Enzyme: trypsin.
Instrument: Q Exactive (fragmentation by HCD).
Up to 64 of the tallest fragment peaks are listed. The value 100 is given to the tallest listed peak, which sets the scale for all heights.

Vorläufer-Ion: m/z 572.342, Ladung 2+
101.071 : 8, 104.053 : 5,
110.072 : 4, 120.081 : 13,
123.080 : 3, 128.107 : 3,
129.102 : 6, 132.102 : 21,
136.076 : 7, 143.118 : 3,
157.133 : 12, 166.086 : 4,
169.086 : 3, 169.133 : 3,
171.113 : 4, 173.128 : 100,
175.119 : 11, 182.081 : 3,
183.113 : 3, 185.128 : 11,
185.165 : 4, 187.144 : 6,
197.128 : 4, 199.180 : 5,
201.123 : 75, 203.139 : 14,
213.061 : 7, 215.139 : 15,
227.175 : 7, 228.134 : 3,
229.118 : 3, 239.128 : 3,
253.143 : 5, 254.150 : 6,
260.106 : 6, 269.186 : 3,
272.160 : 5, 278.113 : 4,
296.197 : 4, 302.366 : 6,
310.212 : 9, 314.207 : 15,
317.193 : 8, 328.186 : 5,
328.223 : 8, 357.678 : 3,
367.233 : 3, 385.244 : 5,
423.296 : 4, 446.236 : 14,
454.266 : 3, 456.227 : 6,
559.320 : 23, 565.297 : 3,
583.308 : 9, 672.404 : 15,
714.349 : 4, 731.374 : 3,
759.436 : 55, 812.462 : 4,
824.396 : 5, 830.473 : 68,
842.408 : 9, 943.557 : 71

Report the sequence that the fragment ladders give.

The precursor's neutral mass is 1142.669 Da, given m/z 572.342 and charge 2+.

y ions in order from the C-terminus, measured from water plus a proton (19.018):
y1 175.119: +156.101 = R
y3 317.193: +142.074 = tentatively A + A
y4 446.236: +129.043 = E
y5 559.320: +113.084 = L/I
y6 672.404: +113.084 = L/I
y7 759.436: +87.032 = S
y8 830.473: +71.037 = A
y9 943.557: +113.084 = L/I
MH+ exceeds the last y ion by 200.12, corresponding to a gap (could be L/I + S, or T + V, in either order)

Stepping through the b ions from the N-terminus, beginning from a proton (1.007):
b2 201.123: +200.116 = a gap (could be L/I + S, or T + V, in either order)
b3 314.207: +113.084 = L/I
b4 385.244: +71.037 = A

These singly charged ions give only part of the sequence: [200.116]LASLLE[142.074]R. I and L are not distinguished.

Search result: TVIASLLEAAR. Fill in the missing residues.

TV weighs 200.116, for the gap of 200.116.
AA weighs 142.074, for the gap of 142.074.
Whole peptide: calculated 1142.666 Da, measured 1142.669.

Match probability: 99%
Explained peaks: 175.119 (y1), 317.193 (y3), 446.236 (y4), 559.320 (y5), 672.404 (y6), 759.436 (y7), 830.473 (y8), 943.557 (y9), 201.123 (b2), 314.207 (b3), 385.244 (b4), 812.462 (y8-18), 183.113 (b2-18), 296.197 (b3-18), 367.233 (b4-18), 454.266 (b5-18), 173.128 (a2), 157.133 (internal IA-28), 185.128 (internal IA), 199.180 (internal LL-28), 227.175 (internal LL), 254.150 (internal IAS-18), 272.160 (internal IAS)